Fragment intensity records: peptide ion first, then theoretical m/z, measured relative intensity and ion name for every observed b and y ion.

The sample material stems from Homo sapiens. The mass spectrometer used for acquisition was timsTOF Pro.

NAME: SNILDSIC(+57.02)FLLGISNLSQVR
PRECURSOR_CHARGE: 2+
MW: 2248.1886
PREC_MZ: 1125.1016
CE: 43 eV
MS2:
315.166 ... 60 (b3)
402.246 ... 60 (y3)
489.278 ... 70 (y4)
543.277 ... 49 (b5)
602.362 ... 100 (y5)
630.309 ... 41 (b6)
716.405 ... 49 (y6)
743.393 ... 47 (b7)
803.437 ... 41 (y7)
903.424 ... 48 (b8)
916.521 ... 46 (y8)
973.543 ... 43 (y9)
1086.627 ... 55 (y10)
1163.577 ... 26 (b10)
1276.661 ... 35 (b11)
1333.682 ... 57 (b12)

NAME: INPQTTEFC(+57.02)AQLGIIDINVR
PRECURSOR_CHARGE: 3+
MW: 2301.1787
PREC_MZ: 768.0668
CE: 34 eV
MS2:
501.314 ... 42 (y4)
506.811 ... 100 (y9++)
616.341 ... 83 (y5)
655.341 ... 31 (b6)
729.425 ... 49 (y6)
842.509 ... 20 (y7)
899.531 ... 58 (y8)
1012.615 ... 9 (y9)
1211.711 ... 22 (y11)
1290.578 ... 70 (b11)

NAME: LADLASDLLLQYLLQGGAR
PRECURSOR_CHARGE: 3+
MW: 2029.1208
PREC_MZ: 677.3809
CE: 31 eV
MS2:
488.258 ... 100 (y5)
601.342 ... 43 (y6)
714.426 ... 51 (y7)
799.420 ... 36 (b8)
877.489 ... 43 (y8)
912.504 ... 43 (b9)
1005.548 ... 42 (y9)

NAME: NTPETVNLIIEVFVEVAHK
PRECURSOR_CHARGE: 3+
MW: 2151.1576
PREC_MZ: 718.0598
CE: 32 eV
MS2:
415.232 ... 86 (y7++)
583.320 ... 25 (y5)
642.309 ... 75 (b6)
642.372 ... 89 (y11++)
682.388 ... 63 (y6)
829.457 ... 60 (y7)
855.993 ... 97 (y15++)
869.436 ... 54 (b8)
928.525 ... 67 (y8)
969.041 ... 100 (y17++)
1057.568 ... 8 (y9)
1170.652 ... 40 (y10)